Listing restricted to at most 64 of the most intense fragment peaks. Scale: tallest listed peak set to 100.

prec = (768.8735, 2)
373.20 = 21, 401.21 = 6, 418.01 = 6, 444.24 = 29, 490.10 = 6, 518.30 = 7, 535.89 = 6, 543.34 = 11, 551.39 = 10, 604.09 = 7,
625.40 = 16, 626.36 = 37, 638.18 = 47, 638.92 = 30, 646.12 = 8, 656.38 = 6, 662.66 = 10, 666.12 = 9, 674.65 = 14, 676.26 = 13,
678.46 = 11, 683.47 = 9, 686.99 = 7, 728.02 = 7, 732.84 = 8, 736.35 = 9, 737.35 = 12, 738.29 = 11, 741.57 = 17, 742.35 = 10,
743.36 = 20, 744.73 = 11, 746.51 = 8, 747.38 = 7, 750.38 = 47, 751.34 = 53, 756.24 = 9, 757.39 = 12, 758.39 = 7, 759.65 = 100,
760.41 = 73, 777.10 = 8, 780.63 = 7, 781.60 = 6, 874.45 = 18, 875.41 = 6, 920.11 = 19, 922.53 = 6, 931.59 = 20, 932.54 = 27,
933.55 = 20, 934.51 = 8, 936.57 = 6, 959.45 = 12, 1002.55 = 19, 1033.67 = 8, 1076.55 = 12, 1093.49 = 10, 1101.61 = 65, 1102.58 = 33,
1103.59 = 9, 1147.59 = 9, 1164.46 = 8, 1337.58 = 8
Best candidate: QADGYQMSLVAPEK (very high, 99%)
Mods: none
Elemental formula: C66H105N17O23S
Calculated monoisotopic mass: 1535.7290 Da
Error: +2.2 ppm
Share of listed intensity explained: 27%
Bond coverage: 8 of 13
From protein: Dynamin-related GTPase (CHLRE_02g079550v5, A0A2K3E0G2)
Precursor neutral mass: 1535.732 Da
Labelled peaks: y3 = 373.20, y4 = 444.24, b5-NH3 = 518.30, y5 = 543.34, b6-NH3 = 646.12, y6 = 656.38, y7 = 743.36, precursor-H2O++ = 759.65, y8 = 874.45, y8 iso1 = 875.41, y9 = 1002.55, b10-NH3 = 1076.55, b10 = 1093.49, y10-H2O or b11-NH3 = 1147.59, b11 = 1164.46, y12 = 1337.58

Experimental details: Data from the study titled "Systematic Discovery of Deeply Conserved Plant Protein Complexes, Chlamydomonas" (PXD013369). The origin of the sample is Chlamydomonas reinhardtii. Sample conditions: run type: fraction series; strain: UTEX 2337 (cell wall-less); material: whole cells; extract: nuclear extract (CelLytic PN kit); method: size exclusion fractionation (BioSep-SEC-s4000), Orbitrap Fusion; fraction: 14. Protease for the digest: trypsin. Fragment m/z values are accurate only to about 0.5.